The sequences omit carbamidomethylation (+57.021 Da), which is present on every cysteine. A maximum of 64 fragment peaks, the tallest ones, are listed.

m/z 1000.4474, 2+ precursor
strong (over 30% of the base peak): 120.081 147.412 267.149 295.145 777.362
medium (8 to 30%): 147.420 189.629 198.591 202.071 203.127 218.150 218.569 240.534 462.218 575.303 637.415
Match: FFSQNNNEEISDIDEAK [90%]
Calculated mass: 1998.8807 Da
Mass error: -0.2 ppm
Backbone bonds with an ion: 5 of 16
Precursor neutral mass: 1998.880 Da
Stretches of unproven order: S3-I10, S11-D12, D14-E15, A16-K17
Peak assignments: 120.081 = imm. F, 218.150 = y2, 267.149 = a2, 295.145 = b2, 462.218 = y4, 575.303 = y5, 777.362 = y7

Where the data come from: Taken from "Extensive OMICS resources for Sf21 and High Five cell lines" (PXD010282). The study covers Spodoptera frugiperda and Trichoplusia ni. Recorded for this sample: strain: High Five; material: cells; extract: tryptic peptides, high pH reversed-phase prefractionated; method: MaxQuant Andromeda peak list, HCD FTMS. Protease for the digest: trypsin. Multiply charged fragments may be listed at their singly charged m/z, since the data were charge-deconvoluted.